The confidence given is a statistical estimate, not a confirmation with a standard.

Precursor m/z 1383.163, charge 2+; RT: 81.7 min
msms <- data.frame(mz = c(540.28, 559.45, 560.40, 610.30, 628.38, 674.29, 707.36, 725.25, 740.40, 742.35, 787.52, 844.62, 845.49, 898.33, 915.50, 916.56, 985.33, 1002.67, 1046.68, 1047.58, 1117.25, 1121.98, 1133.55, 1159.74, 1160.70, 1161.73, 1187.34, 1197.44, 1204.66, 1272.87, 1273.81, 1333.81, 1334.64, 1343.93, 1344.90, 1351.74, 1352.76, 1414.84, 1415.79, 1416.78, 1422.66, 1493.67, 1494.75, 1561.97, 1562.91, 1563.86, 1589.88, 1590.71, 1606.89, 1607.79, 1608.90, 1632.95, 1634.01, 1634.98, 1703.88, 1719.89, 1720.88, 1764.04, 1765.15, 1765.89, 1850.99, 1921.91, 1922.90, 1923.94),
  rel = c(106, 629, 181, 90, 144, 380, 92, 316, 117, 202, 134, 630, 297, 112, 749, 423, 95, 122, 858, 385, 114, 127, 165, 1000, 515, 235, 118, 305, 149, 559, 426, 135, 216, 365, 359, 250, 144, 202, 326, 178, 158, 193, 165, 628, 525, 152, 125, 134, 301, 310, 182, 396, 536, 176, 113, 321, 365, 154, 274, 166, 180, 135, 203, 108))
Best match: C[Carbamidomethyl]PDPSANPYMAFAAILMAGIDGIQNK, 99%
PTMs: carbamidomethylation on C1 | Theoretical neutral mass: 2764.3023 Da | Cleavages seen: 16 of 25 | Protein: Glutamine synthetase (H641_07422, U1F9V5) | Location: 365-390 | Protein's organism: Cutibacterium granulosum | Observed mass: 2764.311 Da
Marked peaks:
b5-NH3+ 540.28
y5+ 559.45
y5+ isotope 560.40
b6-H2O+ 610.30
b6+ 628.38
y6+ 674.29
b7+ 742.35
y7+ 787.52
y8+ 844.62
y8+ isotope 845.49
y9+ 915.50
y9+ isotope 916.56
b9+ 1002.67
y10+ 1046.68
y10+ isotope 1047.58
b10+ 1133.55
y11+ 1159.74
y11+ isotope 1160.70
y23++ 1197.44
b11+ 1204.66
y12+ 1272.87
y12+ isotope 1273.81
b12-H2O+ 1333.81
b12-NH3+ 1334.64
y13+ 1343.93
y13+ isotope 1344.90
b12+ 1351.74
b12+ isotope 1352.76
y14+ 1414.84
b13+ 1422.66
b14+ 1493.67
b14+ isotope 1494.75
y15+ 1561.97
y15+ isotope 1562.91
b15-NH3+ 1589.88
b15-NH3+ isotope 1590.71
b15+ 1606.89
b15+ isotope 1607.79
y16+ 1632.95
b16+ 1719.89
b16+ isotope 1720.88
y17+ 1764.04
b17+ 1850.99
b18+ 1921.91

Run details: The sample was obtained from Cutibacterium granulosum DSM 20700. Proteins were digested with trypsin. Fragmentation: CID; instrument: Orbitrap Fusion Lumos. Fragment m/z values are accurate only to about 0.5.